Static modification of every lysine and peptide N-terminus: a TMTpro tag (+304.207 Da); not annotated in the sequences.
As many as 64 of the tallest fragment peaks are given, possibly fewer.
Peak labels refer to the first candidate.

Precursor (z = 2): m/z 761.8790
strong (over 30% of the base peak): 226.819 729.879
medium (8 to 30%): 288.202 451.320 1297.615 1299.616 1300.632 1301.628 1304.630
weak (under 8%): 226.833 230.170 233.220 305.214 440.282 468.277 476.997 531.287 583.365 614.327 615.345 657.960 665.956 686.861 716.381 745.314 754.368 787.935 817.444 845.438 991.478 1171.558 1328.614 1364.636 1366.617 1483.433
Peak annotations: 288.202 [y2]; 531.287 [y5]; 468.277 [b1]; 615.345 [b2]; 845.438 [b4]; 614.327 [y6-CH4SO]; 991.478 [y9-CH4SO]; 1171.558 [b8-CH4SO]; 440.282 [a1]; 817.444 [a4]; 729.879 [parent-CH4SO++]; 305.214 [tag ion]
Peptide call: YFTEM(ox)GGEIR, highly likely
Modified residues: oxidation on M5
Monoisotopic mass: 1521.7458 Da
Precursor mass error: -1.6 ppm
Share of listed intensity explained: 46%
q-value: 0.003
Source protein: Phytoene dehydrogenase (Bd1724, Q6MMB2)
Position in protein: 233-242
Neutral mass: 1521.743 Da

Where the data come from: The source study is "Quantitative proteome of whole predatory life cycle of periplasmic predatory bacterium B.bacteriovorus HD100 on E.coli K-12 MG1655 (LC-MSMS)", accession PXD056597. Sample: Bdellovibrio bacteriovorus HD100. Experimental condition: strain: HD100 and K-12 MG1655; material: cell pellet; genotype: wild type; medium: Ca/HEPES buffer. The peptides come from proteins digested with trypsin. Instrument | Orbitrap Fusion Lumos.